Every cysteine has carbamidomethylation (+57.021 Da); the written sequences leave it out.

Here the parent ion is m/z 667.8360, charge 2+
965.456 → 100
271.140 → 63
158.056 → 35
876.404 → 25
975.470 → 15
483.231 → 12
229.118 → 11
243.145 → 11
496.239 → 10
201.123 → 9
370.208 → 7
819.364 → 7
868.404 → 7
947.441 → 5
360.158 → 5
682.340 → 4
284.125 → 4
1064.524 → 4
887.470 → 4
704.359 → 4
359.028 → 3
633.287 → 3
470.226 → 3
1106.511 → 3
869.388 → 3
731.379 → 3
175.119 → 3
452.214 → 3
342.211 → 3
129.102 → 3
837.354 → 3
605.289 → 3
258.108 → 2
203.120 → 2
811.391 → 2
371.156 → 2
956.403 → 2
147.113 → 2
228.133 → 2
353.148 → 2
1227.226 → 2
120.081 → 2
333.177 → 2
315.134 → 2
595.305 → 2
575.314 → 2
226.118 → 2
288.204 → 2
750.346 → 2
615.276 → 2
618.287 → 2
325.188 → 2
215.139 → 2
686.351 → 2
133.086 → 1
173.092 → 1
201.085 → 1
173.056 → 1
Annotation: 147.113 [y1 +K]; 333.177 [y3 +GE]; 496.239 [y4 +Y]; 595.305 [y5 +V]; 682.340 [y6 +S]; 868.404 [y8 +GE]; 965.456 [y9 +P]; 483.231 [y9^2]; 1064.524 [y10 +V]; 158.056 [b1 +[Carbamyl]-N]; 271.140 [b2 +L]; 370.208 [b3 +V]; 129.102 [y1-H2O]; 947.441 [y9-H2O]; 243.145 [a2]; 342.211 [a3]; 284.125 [internal PGE]; 371.156 [internal PGES]; 470.226 [internal PGESV]; 633.287 [internal PGESVY]
Top candidate: [Carbamyl]-NLVPGESVYGEK, confident, 99%
PTMs: carbamylation on the N-terminus | Molecular formula: C58H91N15O21 | Theoretical neutral mass: 1333.6514 Da | Precursor error: +4.5 ppm | Intensity explained: 66% | Protein: rRNA 2'-O-methyltransferase fibrillarin (FBL, P22087) | Location: 110-121 | Observed mass: 1333.657 Da | Stretches of unproven order: G5-E6, G10-E11

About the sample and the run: The sample was taken from Homo sapiens. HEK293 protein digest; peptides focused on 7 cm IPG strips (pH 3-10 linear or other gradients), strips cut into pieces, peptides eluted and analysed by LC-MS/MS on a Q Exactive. Recorded for this sample: run type: fraction series; strain: HEK293; material: cells; fraction: 03. Cleaved with trypsin. Spectra were acquired by HCD fragmentation.